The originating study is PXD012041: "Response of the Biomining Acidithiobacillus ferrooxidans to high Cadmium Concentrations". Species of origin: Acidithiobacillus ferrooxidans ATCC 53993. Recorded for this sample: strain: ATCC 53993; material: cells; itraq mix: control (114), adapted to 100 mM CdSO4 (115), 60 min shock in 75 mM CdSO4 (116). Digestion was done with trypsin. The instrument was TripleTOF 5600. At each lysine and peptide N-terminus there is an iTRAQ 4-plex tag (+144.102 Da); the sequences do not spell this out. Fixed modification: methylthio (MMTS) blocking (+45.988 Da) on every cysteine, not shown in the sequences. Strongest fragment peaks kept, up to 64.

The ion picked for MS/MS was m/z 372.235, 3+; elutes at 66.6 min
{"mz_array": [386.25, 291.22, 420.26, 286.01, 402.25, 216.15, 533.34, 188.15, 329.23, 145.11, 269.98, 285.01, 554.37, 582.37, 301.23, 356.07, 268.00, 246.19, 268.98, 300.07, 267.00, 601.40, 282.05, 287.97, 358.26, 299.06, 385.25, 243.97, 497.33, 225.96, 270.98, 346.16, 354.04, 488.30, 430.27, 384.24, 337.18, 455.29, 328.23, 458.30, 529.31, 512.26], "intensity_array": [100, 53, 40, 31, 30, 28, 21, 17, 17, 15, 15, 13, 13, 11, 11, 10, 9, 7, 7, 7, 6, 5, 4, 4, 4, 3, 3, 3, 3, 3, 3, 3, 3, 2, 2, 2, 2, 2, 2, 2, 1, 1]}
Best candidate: ALGPVLEK
Probability: 99%
Mods: only the fixed ones; Molecular formula: C46[13C]6H91N11[15N]2O13; Explained intensity: 65%; Cleavages seen: 6 of 7; From protein: Thioredoxin (trxA, A0A2W1KGI5); Protein positions: 42-49; Protein's organism: Acidithiobacillus ferrooxidans; Neutral mass: 1113.683 Da
Fragment ions: 291.22 y1 | 420.26 y2 | 533.34 y3 | 216.15 b1 | 329.23 b2 | 386.25 b3 | 582.37 b5 | 402.25 y2-H2O | 188.15 a1 | 358.26 a3 | 145.11 intact tag